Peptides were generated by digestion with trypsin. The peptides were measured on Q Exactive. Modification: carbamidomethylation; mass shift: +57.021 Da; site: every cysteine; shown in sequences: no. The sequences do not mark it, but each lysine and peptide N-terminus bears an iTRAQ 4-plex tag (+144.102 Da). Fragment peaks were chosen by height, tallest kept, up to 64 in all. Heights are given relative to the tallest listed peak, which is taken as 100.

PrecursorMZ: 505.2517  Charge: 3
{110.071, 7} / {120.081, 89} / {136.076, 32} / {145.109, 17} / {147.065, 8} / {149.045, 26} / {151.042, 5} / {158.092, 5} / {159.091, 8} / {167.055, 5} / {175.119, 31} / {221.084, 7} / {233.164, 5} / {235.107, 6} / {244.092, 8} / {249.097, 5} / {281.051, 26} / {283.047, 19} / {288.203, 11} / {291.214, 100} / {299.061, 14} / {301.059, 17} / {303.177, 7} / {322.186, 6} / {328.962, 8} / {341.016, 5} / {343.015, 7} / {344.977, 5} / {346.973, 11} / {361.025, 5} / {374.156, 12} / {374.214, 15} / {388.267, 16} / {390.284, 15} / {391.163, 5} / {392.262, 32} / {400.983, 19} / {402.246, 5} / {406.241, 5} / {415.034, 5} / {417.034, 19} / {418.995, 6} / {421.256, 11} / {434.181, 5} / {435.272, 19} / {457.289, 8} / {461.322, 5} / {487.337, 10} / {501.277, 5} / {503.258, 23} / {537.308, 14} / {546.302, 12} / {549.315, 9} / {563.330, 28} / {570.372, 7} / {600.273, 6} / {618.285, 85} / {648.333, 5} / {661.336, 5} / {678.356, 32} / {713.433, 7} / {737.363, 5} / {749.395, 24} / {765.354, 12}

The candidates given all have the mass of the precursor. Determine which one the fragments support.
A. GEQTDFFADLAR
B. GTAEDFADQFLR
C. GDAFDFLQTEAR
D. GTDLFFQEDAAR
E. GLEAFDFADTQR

Choose B, GTAEDFADQFLR. Matched fragment ions of the b and y series: 1 for A, 11 for B, 1 for C, 3 for D and 4 for E.

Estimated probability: 0.99
Identified fragments:
- immonium F, 120.081
- tag ion, 145.109
- y1-NH3, 158.092
- y1, 175.119
- DQ internal, 244.092
- y2, 288.203
- b2, 303.177
- b3, 374.214
- DQF internal, 391.163
- y3, 435.272
- b4, 503.258
- y4-NH3, 546.302
- y4, 563.330
- b5-H2O, 600.273
- b5, 618.285
- y5-NH3, 661.336
- y5, 678.356
- a6, 737.363
- y6, 749.395
- b6, 765.354